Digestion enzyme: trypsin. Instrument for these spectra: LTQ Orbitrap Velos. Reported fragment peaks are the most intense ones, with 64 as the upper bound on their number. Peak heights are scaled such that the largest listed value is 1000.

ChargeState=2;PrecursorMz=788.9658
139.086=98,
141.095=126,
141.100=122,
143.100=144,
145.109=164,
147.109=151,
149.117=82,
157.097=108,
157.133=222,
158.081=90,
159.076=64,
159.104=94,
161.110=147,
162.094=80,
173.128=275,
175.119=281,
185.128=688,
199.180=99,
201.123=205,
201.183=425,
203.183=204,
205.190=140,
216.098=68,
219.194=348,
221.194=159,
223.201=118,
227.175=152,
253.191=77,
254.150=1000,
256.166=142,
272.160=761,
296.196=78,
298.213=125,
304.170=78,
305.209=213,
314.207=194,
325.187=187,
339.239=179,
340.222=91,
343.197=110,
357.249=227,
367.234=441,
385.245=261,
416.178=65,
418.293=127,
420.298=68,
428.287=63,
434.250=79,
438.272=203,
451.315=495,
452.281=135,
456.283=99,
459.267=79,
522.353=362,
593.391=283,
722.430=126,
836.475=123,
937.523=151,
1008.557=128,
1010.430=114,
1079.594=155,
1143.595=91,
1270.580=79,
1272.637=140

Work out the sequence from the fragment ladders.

The precursor's neutral mass is 1575.917 Da, given m/z 788.9658 and charge 2+.

y ladder, read from the C-terminal end, beginning with water plus a proton (19.018):
y1 451.315: +432.297 = K(+304.21)
y2 522.353: +71.038 = A
y3 593.391: +71.038 = A
y4 722.430: +129.039 = E
y5 836.475: +114.045 = N
y6 937.523: +101.048 = T
y7 1008.557: +71.034 = A
y8 1079.594: +71.037 = A
Interval from the last y ion to the full peptide (MH+): 497.33 = a gap that this step does not resolve

The b series is read from the N-terminus and starts from a proton (1.007):
b2 185.128: +184.121 = a gap (could be A + L/I, in either order)
b3 272.160: +87.032 = S
b4 385.245: +113.085 = L/I

The complement of y 1079.594 lies 113.09 from b 385.245: L/I

Partial sequence: <184.121>SLLAATNEAAK[iTRAQ8plex]. L stands for leucine or isoleucine, which have the same mass.

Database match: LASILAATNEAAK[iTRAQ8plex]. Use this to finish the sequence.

The gap of 184.121 is LA, calculated 184.121.
Its calculated mass is 1575.914 Da, and the precursor gives 1575.917.

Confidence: 0.99
Annotation:
157.133	a2
159.076	AS internal
173.128	SI-CO internal
185.128	b2
199.180	IL-CO internal
201.123	SI internal
216.098	TN internal
227.175	IL internal
254.150	b3-H2O
256.166	LAA internal
272.160	b3
296.196	SIL-H2O internal
298.213	ILA internal
305.209	cleaved tag
314.207	SIL internal
357.249	a4
367.234	b4-H2O
385.245	b4
416.178	ATNE internal
451.315	y1
522.353	y2
593.391	y3
722.430	y4
836.475	y5
937.523	y6
1008.557	y7
1079.594	y8